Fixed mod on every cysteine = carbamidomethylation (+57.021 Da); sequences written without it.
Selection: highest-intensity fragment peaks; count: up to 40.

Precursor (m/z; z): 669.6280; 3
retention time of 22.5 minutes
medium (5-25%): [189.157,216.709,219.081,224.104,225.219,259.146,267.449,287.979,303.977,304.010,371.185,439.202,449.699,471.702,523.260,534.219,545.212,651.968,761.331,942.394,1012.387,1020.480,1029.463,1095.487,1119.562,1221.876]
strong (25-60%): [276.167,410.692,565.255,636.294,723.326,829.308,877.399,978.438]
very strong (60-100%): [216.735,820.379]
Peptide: AEHM(+15.99)ETNLSTGPSASSDTR
Reliability: 0.99
Mods: oxidation on M4
Molecular formula: C78H127N25O35S
Calculated monoisotopic mass: 2005.8647 Da
Bond coverage: 9 of 18
Precursor neutral mass: 2005.862 Da
Order not fixed by the main ion series: A1-N7, S15-D17, T18-R19
Annotation: 820.379 y8; 276.167 y2; 410.692 y8++; 877.399 y9; 723.326 y7; 565.255 y5; 636.294 y6; 978.438 y10; 829.308 b7; 471.702 b8++; 942.394 b8; 439.202 y9++

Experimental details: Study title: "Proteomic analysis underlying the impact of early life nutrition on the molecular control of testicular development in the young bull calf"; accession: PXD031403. Species of origin: Bos taurus. The sample: material: testes parenchyma. The peptides come from proteins digested with trypsin. Instrument: Q Exactive; fragmentation: HCD.